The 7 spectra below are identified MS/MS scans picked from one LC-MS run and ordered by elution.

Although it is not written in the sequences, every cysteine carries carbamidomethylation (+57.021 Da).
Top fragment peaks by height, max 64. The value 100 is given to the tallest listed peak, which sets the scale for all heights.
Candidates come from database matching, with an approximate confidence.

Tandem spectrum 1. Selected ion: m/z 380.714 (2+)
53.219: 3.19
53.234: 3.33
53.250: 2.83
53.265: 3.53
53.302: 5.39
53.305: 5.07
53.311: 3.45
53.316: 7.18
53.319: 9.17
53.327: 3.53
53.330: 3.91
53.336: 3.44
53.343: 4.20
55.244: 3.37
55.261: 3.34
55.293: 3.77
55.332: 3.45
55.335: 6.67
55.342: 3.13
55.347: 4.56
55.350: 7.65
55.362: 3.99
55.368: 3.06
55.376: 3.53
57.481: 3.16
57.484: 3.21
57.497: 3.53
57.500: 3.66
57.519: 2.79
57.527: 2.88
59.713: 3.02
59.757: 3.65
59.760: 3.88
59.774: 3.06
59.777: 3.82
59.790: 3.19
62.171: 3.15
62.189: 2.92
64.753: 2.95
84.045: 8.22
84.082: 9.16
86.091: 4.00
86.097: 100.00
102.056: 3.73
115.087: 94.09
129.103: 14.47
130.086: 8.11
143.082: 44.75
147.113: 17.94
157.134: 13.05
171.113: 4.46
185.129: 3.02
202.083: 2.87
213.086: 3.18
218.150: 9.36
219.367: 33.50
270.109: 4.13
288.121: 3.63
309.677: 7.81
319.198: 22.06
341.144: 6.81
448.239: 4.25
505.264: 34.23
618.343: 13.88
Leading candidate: AALGETAK
Assignment confidence: very high, 99%
Mods: none | Calculated mass: 759.4127 Da | Residues whose order the peaks leave open: none
Assigned peaks: 147.11 y1, 218.15 y2, 319.20 y3, 448.24 y4, 505.26 y5, 618.34 y6, 309.68 y6^2, 143.08 b2, 129.10 y1-H2O, 130.09 y1-NH3, 115.09 a2, 157.13 AL-CO internal, 171.11 LG internal, 185.13 AL internal, 270.11 GET-H2O internal, 288.12 GET internal, 84.05 immonium E-H2O, 84.08 immonium K-NH3, 86.10 immonium L/I, 102.06 immonium E

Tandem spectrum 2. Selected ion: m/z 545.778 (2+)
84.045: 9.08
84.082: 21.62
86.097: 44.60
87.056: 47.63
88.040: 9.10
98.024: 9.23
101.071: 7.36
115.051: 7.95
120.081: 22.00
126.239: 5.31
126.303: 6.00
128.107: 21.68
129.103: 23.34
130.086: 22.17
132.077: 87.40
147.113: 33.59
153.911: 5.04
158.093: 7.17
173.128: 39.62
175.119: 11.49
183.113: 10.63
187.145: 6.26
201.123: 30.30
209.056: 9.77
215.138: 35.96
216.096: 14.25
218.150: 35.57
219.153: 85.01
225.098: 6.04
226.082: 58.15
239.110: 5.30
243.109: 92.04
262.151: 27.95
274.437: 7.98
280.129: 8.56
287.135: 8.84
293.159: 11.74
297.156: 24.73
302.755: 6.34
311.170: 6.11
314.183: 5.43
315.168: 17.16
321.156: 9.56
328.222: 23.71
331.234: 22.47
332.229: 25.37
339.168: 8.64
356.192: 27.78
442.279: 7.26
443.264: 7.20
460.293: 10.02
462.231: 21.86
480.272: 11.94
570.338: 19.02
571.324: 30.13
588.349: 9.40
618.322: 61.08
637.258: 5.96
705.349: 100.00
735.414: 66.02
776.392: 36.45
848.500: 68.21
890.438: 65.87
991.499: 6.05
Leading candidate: VTNASGVAESR
Assignment confidence: very high, 99%
Mods: none | Calculated mass: 1089.5415 Da | Residues whose order the peaks leave open: G6-V7, A8-E9
Assigned peaks: 175.12 y1, 262.15 y2, 462.23 y4, 618.32 y6, 705.35 y7, 776.39 y8, 890.44 y9, 991.50 y10, 201.12 b2, 315.17 b3, 158.09 y1-NH3, 183.11 b2-H2O, 297.16 b3-H2O, 173.13 a2, 216.10 ASG internal, 287.14 TNA internal, 84.05 immonium E-H2O, 87.06 immonium N

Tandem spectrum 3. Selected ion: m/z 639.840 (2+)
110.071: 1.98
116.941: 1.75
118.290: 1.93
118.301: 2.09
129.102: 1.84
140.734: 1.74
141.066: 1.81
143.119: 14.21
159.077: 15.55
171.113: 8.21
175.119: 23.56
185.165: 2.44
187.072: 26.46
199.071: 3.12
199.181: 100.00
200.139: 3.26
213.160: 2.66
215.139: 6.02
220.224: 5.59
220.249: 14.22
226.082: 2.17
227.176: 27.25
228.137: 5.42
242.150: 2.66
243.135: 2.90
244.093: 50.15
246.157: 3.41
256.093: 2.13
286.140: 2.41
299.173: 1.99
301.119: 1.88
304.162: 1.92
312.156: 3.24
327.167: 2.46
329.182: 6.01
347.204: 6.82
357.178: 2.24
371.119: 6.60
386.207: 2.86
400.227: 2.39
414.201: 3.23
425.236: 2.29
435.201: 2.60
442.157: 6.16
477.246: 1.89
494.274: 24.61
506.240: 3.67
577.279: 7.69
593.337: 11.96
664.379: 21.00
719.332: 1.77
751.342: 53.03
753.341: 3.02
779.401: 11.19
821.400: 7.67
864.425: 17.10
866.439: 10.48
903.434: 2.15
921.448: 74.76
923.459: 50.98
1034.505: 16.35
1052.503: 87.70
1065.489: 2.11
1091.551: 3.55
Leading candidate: LIEGSDAVFTAR
Assignment confidence: very high, 99%
Mods: none | Calculated mass: 1277.6616 Da | Residues whose order the peaks leave open: none
Assigned peaks: 175.12 y1, 246.16 y2, 347.20 y3, 494.27 y4, 593.34 y5, 664.38 y6, 779.40 y7, 866.44 y8, 923.46 y9, 1052.50 y10, 227.18 b2, 477.25 y4-NH3, 199.18 a2, 143.12 AV-CO internal, 171.11 AV internal, 215.14 IE-CO internal, 243.14 IE internal, 286.14 DAV internal
Likely co-fragmented peptide: DAGLGLSSAAMER (2+, m/z 639.31): 187.07 b2, 244.09 b3, 304.16 y2, 357.18 b4, 414.20 b5, 435.20 y3, 506.24 y4, 577.28 y5, 751.34 y7, 864.43 y8, 921.45 y9, 1091.55 y11

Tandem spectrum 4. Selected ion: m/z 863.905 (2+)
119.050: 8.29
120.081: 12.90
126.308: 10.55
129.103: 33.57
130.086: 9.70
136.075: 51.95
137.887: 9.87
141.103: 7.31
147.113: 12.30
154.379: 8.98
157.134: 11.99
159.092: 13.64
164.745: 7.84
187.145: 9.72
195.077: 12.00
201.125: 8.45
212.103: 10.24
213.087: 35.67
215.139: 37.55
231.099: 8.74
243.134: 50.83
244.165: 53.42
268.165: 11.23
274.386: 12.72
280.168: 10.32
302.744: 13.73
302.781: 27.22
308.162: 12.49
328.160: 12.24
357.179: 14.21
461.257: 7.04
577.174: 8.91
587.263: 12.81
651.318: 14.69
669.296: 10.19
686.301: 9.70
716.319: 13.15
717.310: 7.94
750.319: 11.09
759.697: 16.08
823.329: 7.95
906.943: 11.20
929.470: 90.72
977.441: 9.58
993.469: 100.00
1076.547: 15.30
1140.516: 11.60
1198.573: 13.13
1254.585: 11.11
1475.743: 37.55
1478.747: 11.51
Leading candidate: ETLENFPNIM[Oxidation]DYPK
Assignment confidence: very high, 99%
Mods: oxidation on M10 | Calculated mass: 1725.7920 Da | Residues whose order the peaks leave open: E1-T2, L3-E4, P7-I9, M10-Y12
Assigned peaks: 147.11 y1, 244.17 y2, 669.30 y5, 993.47 y8, 1254.59 y10, 231.10 b2, 587.26 b5, 129.10 y1-H2O, 130.09 y1-NH3, 929.47 y8-CH4SO, 1076.55 y9-CH4SO, 213.09 b2-H2O, 716.32 b6-H2O, 717.31 b6-NH3, 357.18 LEN internal, 750.32 PNIM[Oxidation]DY internal, 120.08 immonium F, 136.08 immonium Y

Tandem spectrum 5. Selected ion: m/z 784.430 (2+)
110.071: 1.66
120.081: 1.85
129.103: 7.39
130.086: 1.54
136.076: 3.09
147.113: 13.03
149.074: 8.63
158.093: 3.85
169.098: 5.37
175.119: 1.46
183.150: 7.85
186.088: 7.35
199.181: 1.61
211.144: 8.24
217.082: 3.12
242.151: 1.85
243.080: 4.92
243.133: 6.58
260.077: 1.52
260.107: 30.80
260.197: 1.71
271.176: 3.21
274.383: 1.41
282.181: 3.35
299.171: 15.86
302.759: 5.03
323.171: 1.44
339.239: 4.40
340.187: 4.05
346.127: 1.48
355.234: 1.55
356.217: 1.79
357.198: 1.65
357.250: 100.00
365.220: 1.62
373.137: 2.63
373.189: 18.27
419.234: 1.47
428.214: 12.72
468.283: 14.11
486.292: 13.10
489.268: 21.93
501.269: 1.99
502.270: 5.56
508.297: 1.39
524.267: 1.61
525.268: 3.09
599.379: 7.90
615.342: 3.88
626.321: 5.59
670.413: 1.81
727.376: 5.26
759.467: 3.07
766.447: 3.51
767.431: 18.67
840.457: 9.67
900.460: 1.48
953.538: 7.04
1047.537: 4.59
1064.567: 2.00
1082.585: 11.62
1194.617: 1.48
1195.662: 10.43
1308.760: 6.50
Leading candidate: MQLLEIITHPGTSK
Assignment confidence: very high, 99%
Mods: none | Calculated mass: 1566.8440 Da | Residues whose order the peaks leave open: M1-Q2, P10-S13
Assigned peaks: 147.11 y1, 489.27 y5, 626.32 y6, 727.38 y7, 840.46 y8, 953.54 y9, 1082.59 y10, 1195.66 y11, 1308.76 y12, 260.11 b2, 373.19 b3, 129.10 y1-H2O, 130.09 y1-NH3, 1064.57 y10-H2O, 243.08 b2-NH3, 355.23 QLL internal, 356.22 LLE internal, 110.07 immonium H

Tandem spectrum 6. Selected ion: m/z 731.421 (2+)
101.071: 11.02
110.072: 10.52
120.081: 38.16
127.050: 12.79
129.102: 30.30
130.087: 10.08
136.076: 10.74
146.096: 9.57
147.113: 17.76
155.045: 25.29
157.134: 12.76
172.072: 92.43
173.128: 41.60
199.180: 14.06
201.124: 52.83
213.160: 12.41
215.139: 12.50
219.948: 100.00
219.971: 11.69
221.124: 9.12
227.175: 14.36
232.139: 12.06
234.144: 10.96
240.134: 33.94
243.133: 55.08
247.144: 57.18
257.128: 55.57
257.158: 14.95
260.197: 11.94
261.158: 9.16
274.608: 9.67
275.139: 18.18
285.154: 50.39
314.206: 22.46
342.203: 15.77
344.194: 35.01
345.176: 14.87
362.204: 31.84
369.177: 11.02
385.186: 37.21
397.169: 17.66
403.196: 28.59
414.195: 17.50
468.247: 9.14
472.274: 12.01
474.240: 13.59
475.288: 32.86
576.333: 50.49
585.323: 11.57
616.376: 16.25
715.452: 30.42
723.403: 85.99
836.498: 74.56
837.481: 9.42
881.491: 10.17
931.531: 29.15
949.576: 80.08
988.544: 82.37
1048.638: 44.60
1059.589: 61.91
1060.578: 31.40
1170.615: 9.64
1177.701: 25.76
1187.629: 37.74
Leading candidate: GNLEVLLFTLQSK
Assignment confidence: very high, 99%
Mods: none | Calculated mass: 1460.8239 Da | Residues whose order the peaks leave open: G1-N2
Assigned peaks: 147.11 y1, 234.14 y2, 362.20 y3, 475.29 y4, 576.33 y5, 723.40 y6, 836.50 y7, 949.58 y8, 1048.64 y9, 172.07 b2, 285.15 b3, 414.20 b4, 129.10 y1-H2O, 130.09 y1-NH3, 344.19 y3-H2O, 345.18 y3-NH3, 155.05 b2-NH3, 397.17 b4-NH3, 257.16 a3, 199.18 LL-CO internal, 213.16 VL internal, 215.14 TL internal, 227.18 LL internal, 243.13 LE internal, 261.16 LF internal, 342.20 LEV internal, 101.07 immonium Q, 120.08 immonium F

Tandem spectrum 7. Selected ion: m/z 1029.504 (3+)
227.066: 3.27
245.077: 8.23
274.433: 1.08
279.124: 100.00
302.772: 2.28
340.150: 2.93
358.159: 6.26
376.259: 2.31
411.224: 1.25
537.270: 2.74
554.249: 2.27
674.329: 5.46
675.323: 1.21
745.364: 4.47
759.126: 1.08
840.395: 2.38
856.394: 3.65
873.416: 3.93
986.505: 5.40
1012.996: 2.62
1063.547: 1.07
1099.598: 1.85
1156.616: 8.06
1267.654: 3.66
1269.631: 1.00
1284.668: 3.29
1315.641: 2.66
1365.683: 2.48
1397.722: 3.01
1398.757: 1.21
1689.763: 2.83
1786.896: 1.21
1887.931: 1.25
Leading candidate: EDLVDMFIVHTMEEIQGLIQAHDQFK
Assignment confidence: very high, 99%
Mods: none | Calculated mass: 3085.4889 Da | Residues whose order the peaks leave open: E1-D2, D5-V9, M12-E14, D23-K26
Assigned peaks: 537.27 y4, 674.33 y5, 745.36 y6, 873.42 y7, 986.51 y8, 1099.60 y9, 1156.62 y10, 1284.67 y11, 1786.90 y15, 1887.93 y16, 1013.00 y17^2, 1315.64 y22^2, 245.08 b2, 358.16 b3, 1689.76 b14, 856.39 y7-NH3, 1267.65 y11-NH3, 227.07 b2-H2O, 340.15 b3-H2O, 554.25 b5-H2O

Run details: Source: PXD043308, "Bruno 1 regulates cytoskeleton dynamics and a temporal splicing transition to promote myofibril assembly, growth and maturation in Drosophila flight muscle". Source organism: Drosophila melanogaster. Recorded for this sample: material: flight muscle. Protein cleavage by trypsin. Fragmentation by HCD; spectra measured on Q Exactive HF.